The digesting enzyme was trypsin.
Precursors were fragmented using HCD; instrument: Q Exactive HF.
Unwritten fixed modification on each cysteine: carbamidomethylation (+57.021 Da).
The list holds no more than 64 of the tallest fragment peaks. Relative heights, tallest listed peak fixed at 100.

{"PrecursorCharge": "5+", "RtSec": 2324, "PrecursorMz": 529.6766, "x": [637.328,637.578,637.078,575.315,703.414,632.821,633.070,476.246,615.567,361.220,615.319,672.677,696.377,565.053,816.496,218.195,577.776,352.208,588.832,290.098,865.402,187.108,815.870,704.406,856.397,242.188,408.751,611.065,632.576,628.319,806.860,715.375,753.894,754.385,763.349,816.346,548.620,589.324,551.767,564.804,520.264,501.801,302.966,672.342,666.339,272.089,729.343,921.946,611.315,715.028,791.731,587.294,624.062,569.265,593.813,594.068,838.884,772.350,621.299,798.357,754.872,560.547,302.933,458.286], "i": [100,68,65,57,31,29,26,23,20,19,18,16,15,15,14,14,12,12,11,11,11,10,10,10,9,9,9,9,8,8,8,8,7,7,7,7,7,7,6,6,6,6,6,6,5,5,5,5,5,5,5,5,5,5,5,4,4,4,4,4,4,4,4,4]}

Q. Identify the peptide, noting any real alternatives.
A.
1. VSSDLKEKNHDSQSSSVLKVDSVR 0.99

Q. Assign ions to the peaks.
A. 575.32 [y5], 703.41 [y6], 476.25 [y4], 361.22 [y3], 696.38 [y13(2+)], 816.50 [y7], 352.21 [y6(2+)], 588.83 [y11(2+)], 290.10 [int SSD], 865.40 [b16(2+)], 187.11 [b2], 856.40 [b16-H2O(2+)], 408.75 [y7(2+)], 753.89 [y14(2+)], 548.62 [y15(3+)], 501.80 [y9(2+)], 672.34 [y18(3+)], 272.09 [int SSD-H2O], 458.29 [y8(2+)]

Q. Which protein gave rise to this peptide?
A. DBF4-type zinc finger-containing protein 2 (ZDBF2, Q9HCK1), residues 1776 to 1799.

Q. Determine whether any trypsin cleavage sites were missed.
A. After K6, K8 and K19; 3 in total.

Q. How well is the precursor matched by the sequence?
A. Computed m/z 529.6766, giving +0.1 ppm error.